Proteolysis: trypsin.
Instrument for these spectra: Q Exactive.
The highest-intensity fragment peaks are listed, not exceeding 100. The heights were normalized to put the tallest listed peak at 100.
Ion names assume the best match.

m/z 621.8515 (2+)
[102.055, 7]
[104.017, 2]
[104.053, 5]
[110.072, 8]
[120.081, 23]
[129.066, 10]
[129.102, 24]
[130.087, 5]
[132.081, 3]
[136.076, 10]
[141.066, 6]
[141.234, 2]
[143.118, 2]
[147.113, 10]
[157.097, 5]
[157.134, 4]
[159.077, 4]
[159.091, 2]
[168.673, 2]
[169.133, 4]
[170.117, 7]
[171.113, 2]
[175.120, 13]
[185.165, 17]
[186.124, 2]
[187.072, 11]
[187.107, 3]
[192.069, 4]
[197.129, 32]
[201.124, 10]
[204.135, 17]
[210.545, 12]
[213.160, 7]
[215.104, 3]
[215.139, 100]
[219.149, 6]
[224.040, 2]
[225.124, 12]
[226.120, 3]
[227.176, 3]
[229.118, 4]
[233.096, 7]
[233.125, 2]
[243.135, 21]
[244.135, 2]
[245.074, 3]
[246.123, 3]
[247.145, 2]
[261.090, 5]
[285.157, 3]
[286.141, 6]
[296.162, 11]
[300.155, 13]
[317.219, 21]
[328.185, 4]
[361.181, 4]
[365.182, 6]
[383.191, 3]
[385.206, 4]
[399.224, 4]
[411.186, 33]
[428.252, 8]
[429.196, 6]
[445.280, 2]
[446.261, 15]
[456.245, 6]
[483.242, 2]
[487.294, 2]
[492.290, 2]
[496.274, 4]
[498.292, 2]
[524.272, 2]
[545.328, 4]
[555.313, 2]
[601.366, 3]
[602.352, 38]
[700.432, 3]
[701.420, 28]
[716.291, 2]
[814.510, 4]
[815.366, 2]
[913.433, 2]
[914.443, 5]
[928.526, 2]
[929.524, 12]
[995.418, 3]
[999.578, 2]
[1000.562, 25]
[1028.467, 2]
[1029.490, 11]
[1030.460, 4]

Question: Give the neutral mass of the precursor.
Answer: 1241.688 Da; that is (m/z − 1.00728) times 2.

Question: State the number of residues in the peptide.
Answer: Residues: 12.

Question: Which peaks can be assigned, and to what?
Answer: 147.113 y1+, 204.135 y2+, 317.219 y3+, 446.261 y4+, 545.328 y5+, 602.352 y6+, 701.420 y7+, 814.510 y8+, 929.524 y9+, 1000.562 y10+, 243.135 b2+, 429.196 b4+, 129.102 y1-H2O+, 130.087 y1-NH3+, 186.124 y2-H2O+, 187.107 y2-NH3+, 428.252 y4-H2O+, 225.124 b2-H2O+, 296.162 b3-H2O+, 411.186 b4-H2O+, 524.272 b5-H2O+, 102.055 a1+, 215.139 a2+, 143.118 LG-CO internal, 157.097 VG internal, 159.077 AD-CO internal, 171.113 LG internal, 185.165 IV-CO internal, 187.072 AD internal, 201.124 DI-CO internal, 213.160 IV internal, 229.118 DI internal, 286.141 GVQ(+0.98) internal, 300.155 IAD internal, 328.185 DIV internal, 385.206 DIVG internal, 399.224 ADIV internal

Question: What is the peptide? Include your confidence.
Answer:
1) EIADIVGVQ(+0.98)LGK, probability 0.99

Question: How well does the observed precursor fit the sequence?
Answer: Using the theoretical m/z of 621.8506, one obtains an error of +1.4 ppm.

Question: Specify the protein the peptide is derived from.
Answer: Ribose-phosphate pyrophosphokinase (prs, P14193), residues 24 to 35.